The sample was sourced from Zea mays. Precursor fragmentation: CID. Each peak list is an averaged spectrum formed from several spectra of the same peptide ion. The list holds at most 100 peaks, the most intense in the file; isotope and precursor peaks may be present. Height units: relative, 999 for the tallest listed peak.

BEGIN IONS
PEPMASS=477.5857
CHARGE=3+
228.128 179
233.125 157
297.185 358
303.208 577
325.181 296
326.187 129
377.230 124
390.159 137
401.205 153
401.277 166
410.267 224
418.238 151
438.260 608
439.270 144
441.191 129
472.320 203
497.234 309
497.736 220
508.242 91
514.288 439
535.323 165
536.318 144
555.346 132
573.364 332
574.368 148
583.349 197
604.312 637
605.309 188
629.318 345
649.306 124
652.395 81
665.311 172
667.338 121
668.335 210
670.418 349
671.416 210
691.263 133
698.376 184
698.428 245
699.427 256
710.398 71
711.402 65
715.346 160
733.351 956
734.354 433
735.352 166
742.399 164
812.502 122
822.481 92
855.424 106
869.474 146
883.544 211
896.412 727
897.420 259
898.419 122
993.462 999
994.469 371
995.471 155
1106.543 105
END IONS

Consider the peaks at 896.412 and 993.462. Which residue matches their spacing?
The difference is 97.050, which corresponds to proline (P), residue mass 97.053.

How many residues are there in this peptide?
The peptide has 12 residues.

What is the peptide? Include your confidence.
PAGVLPYEWDKR
Match probability: 0.99

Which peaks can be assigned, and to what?
303.21 = y2; 418.24 = y3; 604.31 = y4; 733.35 = y5; 896.41 = y6; 993.46 = y7; 497.23 = y7++; 1106.54 = y8; 667.34 = y11++; 325.18 = b4; 438.26 = b5; 535.32 = b6; 698.38 = b7; 401.21 = y3-NH3; 715.35 = y5-H2O; 297.19 = a4; 410.27 = a5; 228.13 = internal-AGV; 390.16 = internal-PYE; 691.26 = internal-PYEWD; 326.19 = b4 isotope; 439.27 = b5 isotope; 497.74 = y7++ isotope; 605.31 = y4 isotope; 734.35 = y5 isotope; 735.35 = y5 2nd isotope; 897.42 = y6 isotope; 898.42 = y6 2nd isotope; 994.47 = y7 isotope; 995.47 = y7 2nd isotope